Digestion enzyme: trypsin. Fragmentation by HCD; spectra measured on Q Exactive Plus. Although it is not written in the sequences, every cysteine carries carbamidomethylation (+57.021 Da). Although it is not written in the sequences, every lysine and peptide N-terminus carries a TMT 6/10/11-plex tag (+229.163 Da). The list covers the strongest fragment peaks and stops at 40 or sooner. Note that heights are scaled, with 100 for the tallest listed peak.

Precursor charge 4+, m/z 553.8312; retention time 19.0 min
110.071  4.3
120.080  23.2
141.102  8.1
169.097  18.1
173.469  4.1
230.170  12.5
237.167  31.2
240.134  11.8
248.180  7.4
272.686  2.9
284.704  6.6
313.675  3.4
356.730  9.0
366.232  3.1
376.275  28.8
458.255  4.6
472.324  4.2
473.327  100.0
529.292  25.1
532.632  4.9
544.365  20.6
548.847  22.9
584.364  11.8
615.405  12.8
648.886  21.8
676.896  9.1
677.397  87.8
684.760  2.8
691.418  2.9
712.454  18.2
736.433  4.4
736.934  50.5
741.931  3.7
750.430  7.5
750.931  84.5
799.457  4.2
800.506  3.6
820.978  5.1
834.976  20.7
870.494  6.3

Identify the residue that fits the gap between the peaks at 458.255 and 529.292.
The gap is 71.037, which matches alanine (A), residue mass 71.037.

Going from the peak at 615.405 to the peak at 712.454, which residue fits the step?
Spacing 97.049 -> proline (P), residue mass 97.053.

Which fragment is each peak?
imm(F) 120.080 | int AP-CO 141.102 | int AP 169.097 | cleaved tag 230.170 | y2^2 237.167 | int PAA 240.134 | y3^2 272.686 | y5^2 356.730 | y1 376.275 | b3 458.255 | y2 473.327 | b4 529.292 | y3 544.365 | b7^2 548.847 | b8^2 584.364 | y4 615.405 | b9^2 648.886 | b10^2 677.397 | y5 712.454 | b11-H2O^2 741.931 | b11^2 750.931 | b12^2 799.457 | b13^2 834.976 | b14^2 870.494

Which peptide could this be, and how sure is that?
NGGAPLKAEGFPAAPK [99%]

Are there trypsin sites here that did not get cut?
The missed-cleavage count is 1, with no cut after K7.

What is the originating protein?
Reticulon-like protein (CTHT_0038600, G0S8M4, Chaetomium thermophilum), residues 309 to 324.